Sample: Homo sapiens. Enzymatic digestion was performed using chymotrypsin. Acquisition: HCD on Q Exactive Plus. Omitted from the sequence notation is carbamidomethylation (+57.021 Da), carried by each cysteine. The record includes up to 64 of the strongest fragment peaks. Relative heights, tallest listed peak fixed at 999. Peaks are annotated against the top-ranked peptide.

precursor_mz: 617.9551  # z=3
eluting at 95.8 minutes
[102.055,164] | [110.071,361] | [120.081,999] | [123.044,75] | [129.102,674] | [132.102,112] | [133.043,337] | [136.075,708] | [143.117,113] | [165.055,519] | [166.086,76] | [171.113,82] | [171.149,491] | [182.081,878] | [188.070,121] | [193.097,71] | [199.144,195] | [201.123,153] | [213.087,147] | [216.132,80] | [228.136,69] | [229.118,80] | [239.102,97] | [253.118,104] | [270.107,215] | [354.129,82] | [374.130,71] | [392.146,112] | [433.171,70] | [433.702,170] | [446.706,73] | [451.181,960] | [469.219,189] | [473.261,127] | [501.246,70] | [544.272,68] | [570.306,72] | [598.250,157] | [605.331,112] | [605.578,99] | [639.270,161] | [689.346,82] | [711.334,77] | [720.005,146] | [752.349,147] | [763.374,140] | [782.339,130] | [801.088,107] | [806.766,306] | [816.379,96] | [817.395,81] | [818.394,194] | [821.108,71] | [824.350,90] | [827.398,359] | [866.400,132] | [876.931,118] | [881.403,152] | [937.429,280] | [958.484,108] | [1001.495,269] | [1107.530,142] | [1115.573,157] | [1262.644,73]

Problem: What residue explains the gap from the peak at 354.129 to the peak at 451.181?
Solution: Gap 97.052: proline (P), residue mass 97.053.

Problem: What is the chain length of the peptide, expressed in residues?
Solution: The peptide has 17 residues.

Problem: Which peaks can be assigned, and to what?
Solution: imm. F = 120.081 | y4 = 451.181 | y1 = 182.081 | imm. Y = 136.075 | imm. H = 110.071 | b9 = 937.429 | internal-PN[Deamidated]G = 270.107 | b9²⁺ = 469.219 | b8²⁺ = 433.702 | imm. E = 102.055 | b6 = 639.270 | y5 = 598.250 | internal-DI-CO = 201.123 | b7 = 752.349 | internal-PN[Deamidated] = 213.087 | b11 = 1107.530 | b8 = 866.400 | a2 = 143.117 | y2 = 239.102 | y3 = 354.129 | b2 = 171.113 | internal-DI = 229.118 | y4-H2O = 433.171 | internal-IN = 228.136

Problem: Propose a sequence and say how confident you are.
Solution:
- IGHESDINAVAFFPN[Deamidated]GY: 0.98

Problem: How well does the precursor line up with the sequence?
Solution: The calculated m/z comes out at 617.9565, for an error of -2.2 ppm.